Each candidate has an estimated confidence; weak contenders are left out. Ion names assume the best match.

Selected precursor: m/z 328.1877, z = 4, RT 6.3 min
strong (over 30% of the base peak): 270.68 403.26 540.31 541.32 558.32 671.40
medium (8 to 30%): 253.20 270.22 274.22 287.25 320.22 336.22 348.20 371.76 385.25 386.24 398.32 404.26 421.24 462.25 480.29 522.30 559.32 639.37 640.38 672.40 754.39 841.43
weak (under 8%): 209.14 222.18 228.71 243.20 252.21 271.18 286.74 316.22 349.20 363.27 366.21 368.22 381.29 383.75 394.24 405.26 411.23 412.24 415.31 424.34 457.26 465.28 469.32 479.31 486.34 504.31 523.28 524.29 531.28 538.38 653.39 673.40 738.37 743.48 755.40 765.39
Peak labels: y2+ (274.22), y3+ (403.26), y4+ (540.31), y4++ (270.68), y5+ (639.37), y5++ (320.22), y6+ (754.39), y7+ (841.43), y7++ (421.24), b2+ (270.22), b3+ (398.32), b4+ (469.32), b6+ (671.40), b6++ (336.22), y3-H2O+ (385.25), y4-H2O+ (522.30), b2-NH3+ (253.20), b3-NH3+ (381.29), b5-H2O+ (538.38), b6-H2O+ (653.39), y3+ 13C (404.26), b6+ 13C (672.40), y6+ 13C (755.40)
Candidate sequences:
1. IRKASDVHEVR (firm)
Calculated mass: 1308.7262 Da | Explained intensity: 57% | Cleavages seen: 8 of 10 | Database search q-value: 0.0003 | Source protein: Pyruvate kinase PKM (PKM, P14618) | Position in protein: 245-255 | Taxon: Homo sapiens | Measured neutral mass: 1308.722 Da | Residues whose order the peaks leave open: I1-R2, V10-R11

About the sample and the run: Biological source: Homo sapiens. The sample: material: neural retina; clinical group: healthy (no visual impairment). Cleaved with chymotrypsin. For these measurements the instrument was timsTOF Pro 2. Expect fragment mass errors of up to 0.5 m/z.